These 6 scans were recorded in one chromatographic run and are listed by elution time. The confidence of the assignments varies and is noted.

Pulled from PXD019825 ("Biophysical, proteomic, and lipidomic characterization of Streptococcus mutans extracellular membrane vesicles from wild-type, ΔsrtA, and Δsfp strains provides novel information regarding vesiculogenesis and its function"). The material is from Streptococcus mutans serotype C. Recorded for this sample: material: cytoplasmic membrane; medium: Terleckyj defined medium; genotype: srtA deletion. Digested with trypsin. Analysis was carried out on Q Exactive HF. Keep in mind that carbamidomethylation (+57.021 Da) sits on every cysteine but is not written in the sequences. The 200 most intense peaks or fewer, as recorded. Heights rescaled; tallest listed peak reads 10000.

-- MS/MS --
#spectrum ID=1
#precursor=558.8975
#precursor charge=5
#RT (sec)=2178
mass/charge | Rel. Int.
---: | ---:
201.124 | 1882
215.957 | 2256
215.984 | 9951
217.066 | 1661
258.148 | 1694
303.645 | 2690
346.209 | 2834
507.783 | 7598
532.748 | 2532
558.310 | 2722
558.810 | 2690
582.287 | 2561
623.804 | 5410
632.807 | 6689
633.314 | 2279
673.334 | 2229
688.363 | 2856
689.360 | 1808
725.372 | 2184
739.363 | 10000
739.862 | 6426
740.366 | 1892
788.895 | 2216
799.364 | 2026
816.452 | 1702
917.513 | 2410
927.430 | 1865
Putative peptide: LRGN(deam)GQGDQHVTVNVVTPTKLNDAQK (0.70); or LRGNGQ(deam)GDQHVTVNVVTPTKLNDAQK (0.05); or another sequence or form (0.25)
Fragment assignments (top candidate):
201.124 internal VT
258.148 y2-NH3+
346.209 y3+
507.783 y9++
532.748 b10++
582.287 b11++
623.804 b12-H2O++
632.807 b12++
633.314 b12++ M+1
673.334 b13-H2O++
688.363 y6+
689.360 y6+ M+1
739.363 b14++
739.862 b14++ M+1
740.366 b14++ M+2
788.895 b15++
799.364 b8+
816.452 y7+
917.513 y8+
927.430 b9+

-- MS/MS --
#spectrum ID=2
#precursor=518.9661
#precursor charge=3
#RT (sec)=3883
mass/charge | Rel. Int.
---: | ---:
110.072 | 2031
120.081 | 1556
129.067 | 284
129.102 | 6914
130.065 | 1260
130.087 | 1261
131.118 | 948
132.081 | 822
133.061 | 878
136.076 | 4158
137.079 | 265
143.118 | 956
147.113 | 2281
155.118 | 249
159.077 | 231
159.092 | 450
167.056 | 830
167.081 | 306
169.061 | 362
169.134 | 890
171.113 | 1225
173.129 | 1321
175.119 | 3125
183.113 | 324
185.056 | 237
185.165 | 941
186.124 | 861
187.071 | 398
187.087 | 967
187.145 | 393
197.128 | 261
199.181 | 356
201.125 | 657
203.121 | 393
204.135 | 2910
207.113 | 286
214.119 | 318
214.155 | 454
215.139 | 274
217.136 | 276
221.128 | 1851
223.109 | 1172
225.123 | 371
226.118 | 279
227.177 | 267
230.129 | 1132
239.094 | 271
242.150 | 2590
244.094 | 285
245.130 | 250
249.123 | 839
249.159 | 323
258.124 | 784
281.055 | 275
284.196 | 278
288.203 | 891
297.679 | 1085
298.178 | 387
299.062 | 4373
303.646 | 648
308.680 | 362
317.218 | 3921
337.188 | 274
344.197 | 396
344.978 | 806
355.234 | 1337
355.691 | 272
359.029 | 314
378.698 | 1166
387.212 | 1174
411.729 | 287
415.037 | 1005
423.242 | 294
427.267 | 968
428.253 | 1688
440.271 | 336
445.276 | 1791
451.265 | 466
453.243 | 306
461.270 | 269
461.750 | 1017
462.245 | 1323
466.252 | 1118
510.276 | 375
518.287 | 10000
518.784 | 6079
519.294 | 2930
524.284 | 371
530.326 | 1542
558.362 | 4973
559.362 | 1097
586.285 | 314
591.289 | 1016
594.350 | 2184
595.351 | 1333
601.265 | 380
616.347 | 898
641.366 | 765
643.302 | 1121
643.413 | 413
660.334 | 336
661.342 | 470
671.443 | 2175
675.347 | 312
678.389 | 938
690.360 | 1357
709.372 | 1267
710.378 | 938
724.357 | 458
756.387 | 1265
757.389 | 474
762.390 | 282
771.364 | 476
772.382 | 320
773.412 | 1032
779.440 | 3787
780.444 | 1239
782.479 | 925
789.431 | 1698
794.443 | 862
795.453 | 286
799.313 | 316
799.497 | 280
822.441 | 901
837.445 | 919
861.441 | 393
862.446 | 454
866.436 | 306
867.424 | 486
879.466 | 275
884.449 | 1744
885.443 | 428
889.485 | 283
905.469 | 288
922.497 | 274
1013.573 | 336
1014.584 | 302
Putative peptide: LGLKN(deam)NDQILQIGK (0.50); or LGLKNN(deam)DQILQIGK (0.45)
Protein's organism: Streptococcus mutans
Fragment assignments (top candidate):
129.102 y1-H2O+
130.087 y1-NH3+
143.118 a2+
147.113 y1+
171.113 b2+
186.124 y2-H2O+
204.135 y2+
284.196 b3+
317.218 y3+
355.234 internal QIL
378.698 b7++
427.267 y4-H2O+
428.253 y4-NH3+
445.276 y4+
558.362 y5+
559.362 y5+ M+1
641.366 b6+
671.443 y6+
756.387 b7+
757.389 b7+ M+1
782.479 y7-NH3+
799.497 y7+
866.436 b8-H2O+
867.424 b8-NH3+
884.449 b8+

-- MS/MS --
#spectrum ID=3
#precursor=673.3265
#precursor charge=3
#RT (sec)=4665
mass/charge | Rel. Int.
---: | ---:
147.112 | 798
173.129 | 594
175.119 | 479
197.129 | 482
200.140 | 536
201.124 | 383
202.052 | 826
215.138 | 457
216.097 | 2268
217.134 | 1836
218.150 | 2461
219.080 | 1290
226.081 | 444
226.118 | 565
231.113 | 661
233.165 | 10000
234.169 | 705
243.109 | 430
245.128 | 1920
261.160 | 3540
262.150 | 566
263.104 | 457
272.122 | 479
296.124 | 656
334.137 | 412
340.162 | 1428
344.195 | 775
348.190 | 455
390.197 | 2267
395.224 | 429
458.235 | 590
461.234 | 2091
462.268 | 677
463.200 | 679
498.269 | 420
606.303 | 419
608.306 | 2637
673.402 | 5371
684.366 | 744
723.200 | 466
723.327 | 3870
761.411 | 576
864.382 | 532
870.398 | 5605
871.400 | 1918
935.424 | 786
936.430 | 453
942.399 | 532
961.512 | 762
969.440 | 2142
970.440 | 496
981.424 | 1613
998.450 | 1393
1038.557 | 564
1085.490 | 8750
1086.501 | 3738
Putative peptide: RTNFSFSEIAEEACISR with an M+1 precursor (0.80); or another sequence or form (0.20)
Fragment assignments:
175.119 y1+
262.150 y2+
606.303 b5+
864.382 y7+
935.424 y8+
936.430 y8+ M+1
969.440 b8+
970.440 b8+ M+1

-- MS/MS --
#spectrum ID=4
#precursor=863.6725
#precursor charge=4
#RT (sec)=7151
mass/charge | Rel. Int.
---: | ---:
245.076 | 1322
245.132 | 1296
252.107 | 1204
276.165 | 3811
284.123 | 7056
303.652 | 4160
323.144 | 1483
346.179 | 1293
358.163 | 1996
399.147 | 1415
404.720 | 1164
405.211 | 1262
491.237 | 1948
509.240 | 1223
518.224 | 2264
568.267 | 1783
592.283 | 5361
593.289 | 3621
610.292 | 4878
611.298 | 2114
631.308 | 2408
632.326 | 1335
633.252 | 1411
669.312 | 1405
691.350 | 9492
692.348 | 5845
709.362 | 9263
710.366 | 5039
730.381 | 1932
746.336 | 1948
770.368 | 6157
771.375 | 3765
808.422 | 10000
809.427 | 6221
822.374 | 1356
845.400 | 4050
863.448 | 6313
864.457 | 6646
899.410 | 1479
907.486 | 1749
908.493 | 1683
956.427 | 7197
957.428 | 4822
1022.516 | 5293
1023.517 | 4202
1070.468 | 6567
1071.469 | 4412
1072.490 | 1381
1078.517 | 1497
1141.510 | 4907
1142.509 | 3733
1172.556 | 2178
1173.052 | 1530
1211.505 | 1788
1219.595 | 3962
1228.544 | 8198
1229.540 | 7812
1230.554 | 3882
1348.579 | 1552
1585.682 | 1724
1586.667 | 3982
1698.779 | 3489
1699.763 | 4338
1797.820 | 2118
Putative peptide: NHASVTVVVDPADYAEILDELSANGETSFETR with an M+2 precursor (0.60); or NHASVTVVVDPADYAEILDELSAN(deam)GETSFETR with an M+1 precursor (0.25)
Protein's organism: Streptococcus mutans
Fragment assignments (top candidate):
245.076 internal DE
252.107 b2+
276.165 y2+
284.123 internal DPA
323.144 b3+
346.179 b7-H2O++
399.147 internal DPAD
404.720 b8++
405.211 y3+
491.237 b5-H2O+
509.240 b5+
518.224 internal PADYA
592.283 b6-H2O+
593.289 b6-H2O+ M+1
610.292 b6+
611.298 b6+ M+1
691.350 b7-H2O+
692.348 b7-H2O+ M+1
709.362 b7+
710.366 b7+ M+1
770.368 b15++
808.422 b8+
809.427 b8+ M+1
907.486 b9+
908.493 b9+ M+1
1022.516 b10+
1023.517 b10+ M+1

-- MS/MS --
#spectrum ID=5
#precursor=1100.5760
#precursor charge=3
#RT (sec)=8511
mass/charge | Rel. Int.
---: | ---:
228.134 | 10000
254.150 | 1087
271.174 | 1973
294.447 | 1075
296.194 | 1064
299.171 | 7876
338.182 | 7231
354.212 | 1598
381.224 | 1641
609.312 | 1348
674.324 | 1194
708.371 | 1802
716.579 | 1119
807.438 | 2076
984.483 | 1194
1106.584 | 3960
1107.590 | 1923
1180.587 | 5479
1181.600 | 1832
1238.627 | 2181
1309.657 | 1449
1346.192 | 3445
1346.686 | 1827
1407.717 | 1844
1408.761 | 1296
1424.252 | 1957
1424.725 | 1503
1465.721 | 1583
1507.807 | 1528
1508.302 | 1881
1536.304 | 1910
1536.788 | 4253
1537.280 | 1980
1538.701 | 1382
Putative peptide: unknown

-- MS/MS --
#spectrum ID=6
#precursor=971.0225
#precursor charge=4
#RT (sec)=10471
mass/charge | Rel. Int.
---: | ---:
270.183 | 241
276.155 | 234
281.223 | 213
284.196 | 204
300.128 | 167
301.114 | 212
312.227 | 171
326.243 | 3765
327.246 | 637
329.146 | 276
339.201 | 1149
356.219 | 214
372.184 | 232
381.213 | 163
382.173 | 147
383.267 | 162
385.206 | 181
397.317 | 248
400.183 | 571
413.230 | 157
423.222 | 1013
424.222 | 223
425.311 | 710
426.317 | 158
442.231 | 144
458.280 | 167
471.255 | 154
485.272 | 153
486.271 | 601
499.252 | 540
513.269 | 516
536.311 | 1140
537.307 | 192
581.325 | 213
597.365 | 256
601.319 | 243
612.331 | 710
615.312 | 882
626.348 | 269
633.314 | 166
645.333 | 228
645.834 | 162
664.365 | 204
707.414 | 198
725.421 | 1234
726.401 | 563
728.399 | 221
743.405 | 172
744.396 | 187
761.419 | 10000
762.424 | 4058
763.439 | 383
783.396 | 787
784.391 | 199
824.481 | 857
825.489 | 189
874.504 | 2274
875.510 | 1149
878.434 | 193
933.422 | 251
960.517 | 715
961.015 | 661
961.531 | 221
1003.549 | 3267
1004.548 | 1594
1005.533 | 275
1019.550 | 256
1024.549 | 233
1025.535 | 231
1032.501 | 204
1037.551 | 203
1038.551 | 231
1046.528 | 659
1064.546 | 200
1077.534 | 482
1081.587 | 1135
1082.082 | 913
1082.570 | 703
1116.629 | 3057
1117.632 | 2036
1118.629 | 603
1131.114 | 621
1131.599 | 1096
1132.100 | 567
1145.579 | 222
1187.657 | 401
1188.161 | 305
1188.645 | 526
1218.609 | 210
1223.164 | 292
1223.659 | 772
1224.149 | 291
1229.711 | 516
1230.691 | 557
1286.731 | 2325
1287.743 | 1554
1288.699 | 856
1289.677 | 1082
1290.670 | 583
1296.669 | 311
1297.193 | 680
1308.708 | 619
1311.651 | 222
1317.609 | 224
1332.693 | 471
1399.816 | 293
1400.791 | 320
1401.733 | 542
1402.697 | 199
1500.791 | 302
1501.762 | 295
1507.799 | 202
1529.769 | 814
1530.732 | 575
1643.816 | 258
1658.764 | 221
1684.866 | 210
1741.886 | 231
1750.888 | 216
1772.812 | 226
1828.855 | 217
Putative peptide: VILVGDGAVGSSYAFALVNQGIAQELGIIEIPQLFEK with a sodium ion in place of a proton (+21.982 Da); the site is not settled (0.90)
Protein's organism: Streptococcus mutans
Fragment assignments:
270.183 internal LVG
276.155 y2+
284.196 internal ALV
300.128 internal NQG
301.114 internal GDGA
326.243 b3+
327.246 b3+ M+1
329.146 internal VGDG
339.201 internal IPQ
356.219 internal IIE
381.213 y6++
382.173 internal YAF
383.267 internal ILVG
385.206 internal LVGD
397.317 a4+
423.222 y3+
424.222 y3+ M+1
425.311 b4+
426.317 b4+ M+1
486.271 internal PQLF
536.311 y4+
597.365 b6+
615.312 internal PQLFE
664.365 y5+
707.414 b8-H2O+
725.421 b8+
743.405 y6-H2O+
744.396 y6-NH3+
761.419 y6+
762.424 y6+ M+1
824.481 b9+
825.489 b9+ M+1
874.504 y7+
875.510 y7+ M+1
960.517 y17++
961.015 y17++ M+1
1003.549 y8+
1004.548 y8+ M+1
1024.549 y18++
1037.551 b12-H2O+
1038.551 b12-H2O+ M+1
1081.587 y19++
1082.082 y19++ M+1
1116.629 y9+
1117.632 y9+ M+1
1118.629 y9+ M+2
1131.114 y20++
1187.657 y21++
1188.161 y21++ M+1
1223.164 y22++
1223.659 y22++ M+1
1229.711 y10+
1286.731 y11+
1287.743 y11+ M+1
1289.677 b14+
1290.670 b14+ M+1
1399.816 y12+
1500.791 y27++
1507.799 b16+